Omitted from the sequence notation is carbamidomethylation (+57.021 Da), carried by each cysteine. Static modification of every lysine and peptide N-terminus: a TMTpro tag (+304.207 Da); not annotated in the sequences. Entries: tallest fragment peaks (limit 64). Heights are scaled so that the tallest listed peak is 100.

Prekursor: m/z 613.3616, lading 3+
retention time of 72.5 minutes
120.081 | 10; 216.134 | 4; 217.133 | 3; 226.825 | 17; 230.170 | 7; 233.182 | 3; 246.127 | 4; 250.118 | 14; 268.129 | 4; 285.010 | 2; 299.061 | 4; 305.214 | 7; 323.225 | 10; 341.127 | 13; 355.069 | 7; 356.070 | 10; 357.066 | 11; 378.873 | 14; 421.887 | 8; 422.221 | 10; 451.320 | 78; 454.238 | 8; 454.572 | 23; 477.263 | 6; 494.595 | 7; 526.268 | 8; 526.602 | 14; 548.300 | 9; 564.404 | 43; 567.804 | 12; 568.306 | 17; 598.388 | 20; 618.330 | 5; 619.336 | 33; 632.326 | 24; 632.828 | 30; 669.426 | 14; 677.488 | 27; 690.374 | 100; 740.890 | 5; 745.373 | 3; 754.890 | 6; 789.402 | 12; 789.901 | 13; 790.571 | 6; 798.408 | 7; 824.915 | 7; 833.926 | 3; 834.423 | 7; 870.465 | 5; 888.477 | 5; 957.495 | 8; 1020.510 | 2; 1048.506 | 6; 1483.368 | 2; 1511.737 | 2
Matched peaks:
ion	m/z
y1	451.320
y2	564.404
y3	677.488
y4	790.571
b2	477.263
b3	548.300
b4	619.336
b5	690.374
b7	888.477
b8	1048.506
b7-H2O	870.465
a8	1020.510
intact tag	305.214
Top hit: GDAAAPTCILLK
ID confidence: firm, 99%
Modifications: only the fixed ones; Calculated mass: 1837.0629 Da; Precursor mass error: +0.1 ppm; Precursor neutral mass: 1837.063 Da; Residues the ladder does not order: G1-D2, P6-T7

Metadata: For digestion, trypsin was used. Mass spectrometer used: Orbitrap Fusion Lumos.